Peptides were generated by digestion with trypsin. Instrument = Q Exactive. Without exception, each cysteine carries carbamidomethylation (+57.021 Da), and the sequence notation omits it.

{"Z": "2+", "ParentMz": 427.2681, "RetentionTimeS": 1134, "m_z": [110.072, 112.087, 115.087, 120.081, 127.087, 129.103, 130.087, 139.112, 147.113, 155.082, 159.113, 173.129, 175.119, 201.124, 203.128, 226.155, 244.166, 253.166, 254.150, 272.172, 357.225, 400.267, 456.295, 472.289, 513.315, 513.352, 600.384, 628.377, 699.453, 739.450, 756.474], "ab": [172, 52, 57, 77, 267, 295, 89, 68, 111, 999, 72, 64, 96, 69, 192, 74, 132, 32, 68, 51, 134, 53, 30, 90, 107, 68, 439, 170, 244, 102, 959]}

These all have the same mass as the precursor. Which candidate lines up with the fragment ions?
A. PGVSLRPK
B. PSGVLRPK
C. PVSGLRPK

Option A, PGVSLRPK.

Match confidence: 0.99
Peaks accounted for:
y1	147.113
y2	244.166
y3	400.267
y4	513.352
y5	600.384
y6	699.453
y7	756.474
b2	155.082
b3	254.150
y1-H2O	129.103
y1-NH3	130.087
y7-NH3	739.450
a2	127.087
a3	226.155
internal SL-CO	173.129
internal SL	201.124
internal SLR	357.225
internal VSLR	456.295
immonium R-NH3	112.087